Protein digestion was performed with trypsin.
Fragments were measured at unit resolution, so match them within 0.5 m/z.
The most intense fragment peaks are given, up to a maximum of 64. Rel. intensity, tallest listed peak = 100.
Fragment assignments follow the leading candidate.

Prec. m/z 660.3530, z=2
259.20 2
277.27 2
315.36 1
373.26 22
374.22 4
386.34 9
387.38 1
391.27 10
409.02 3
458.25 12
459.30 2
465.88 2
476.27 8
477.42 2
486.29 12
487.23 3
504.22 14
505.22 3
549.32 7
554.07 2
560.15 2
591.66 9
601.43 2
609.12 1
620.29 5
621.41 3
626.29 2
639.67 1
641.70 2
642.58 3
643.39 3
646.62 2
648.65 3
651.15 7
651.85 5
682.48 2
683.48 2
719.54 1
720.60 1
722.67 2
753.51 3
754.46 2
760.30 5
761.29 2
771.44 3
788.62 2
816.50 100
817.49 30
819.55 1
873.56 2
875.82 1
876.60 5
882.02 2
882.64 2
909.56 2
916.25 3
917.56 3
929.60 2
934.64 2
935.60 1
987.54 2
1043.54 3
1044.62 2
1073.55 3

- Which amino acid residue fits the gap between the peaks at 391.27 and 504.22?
  The gap equals 112.95 and corresponds to leucine or isoleucine (L/I), which has a residue mass of 113.08.

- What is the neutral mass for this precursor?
  With 1.00728 as the proton mass, (m/z − 1.00728) × 2 = 1318.691 Da.

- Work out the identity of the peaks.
  y4 = 386.34 | y5 = 549.32 | y6 = 620.29 | y8 = 816.50 | y8++ = 409.02 | y10 = 1043.54 | b3 = 391.27 | b4 = 504.22 | b7 = 771.44 | b3-H2O = 373.26 | b4-H2O = 486.29 | b7-H2O = 753.51 | b8-NH3 = 917.56 | a4 = 476.27 | y4 13C = 387.38 | b4 13C = 505.22 | y6 13C = 621.41 | y8 13C = 817.49 | y10 13C = 1044.62

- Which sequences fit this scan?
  {"EFNLPVAYPAAK": "99%"}

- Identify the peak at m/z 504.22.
  m/z 504.22 is due to b4, that is, the first 4 residues (EFNL), charge 1+.